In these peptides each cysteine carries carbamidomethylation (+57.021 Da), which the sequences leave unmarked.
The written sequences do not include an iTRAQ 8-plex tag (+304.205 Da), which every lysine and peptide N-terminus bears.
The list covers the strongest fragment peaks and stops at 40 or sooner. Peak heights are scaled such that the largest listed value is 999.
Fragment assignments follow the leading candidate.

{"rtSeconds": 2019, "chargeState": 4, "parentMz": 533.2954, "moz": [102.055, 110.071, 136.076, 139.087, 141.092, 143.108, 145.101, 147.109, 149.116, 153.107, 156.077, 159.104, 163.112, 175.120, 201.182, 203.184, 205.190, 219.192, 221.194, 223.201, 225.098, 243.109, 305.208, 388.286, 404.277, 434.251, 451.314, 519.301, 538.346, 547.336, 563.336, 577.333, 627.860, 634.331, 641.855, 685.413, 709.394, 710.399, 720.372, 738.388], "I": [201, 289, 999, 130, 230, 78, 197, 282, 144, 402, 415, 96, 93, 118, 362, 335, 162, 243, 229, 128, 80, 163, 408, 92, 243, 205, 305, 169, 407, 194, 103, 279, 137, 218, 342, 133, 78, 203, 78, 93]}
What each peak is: [(136.076, "imm(Y)"), (305.208, "whole tag"), (538.346, "y2"), (641.855, "b6 2+"), (451.314, "y1"), (577.333, "b5 2+"), (404.277, "b1"), (634.331, "b3"), (102.055, "imm(E)"), (519.301, "b2"), (685.413, "y3")]
Candidate: VDDSKEYFSK
P(correct): 0.90
Modified residues: only the fixed ones
Mass error: -11.6 ppm
Share of listed intensity explained: 41%
Backbone bonds with an ion: 8 of 9
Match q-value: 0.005
Specificity: one end was not made by the enzyme
Stretches of unproven order: S4-K5

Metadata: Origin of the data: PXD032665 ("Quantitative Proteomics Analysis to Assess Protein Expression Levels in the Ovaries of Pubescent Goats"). Sample from Capra hircus. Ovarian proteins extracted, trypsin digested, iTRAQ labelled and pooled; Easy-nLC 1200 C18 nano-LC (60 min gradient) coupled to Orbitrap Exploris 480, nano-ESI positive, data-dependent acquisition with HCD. Sample conditions: strain: Anhui white goat; material: ovary; itraq mix: prepubertal and pubertal ovaries. The protease here was trypsin.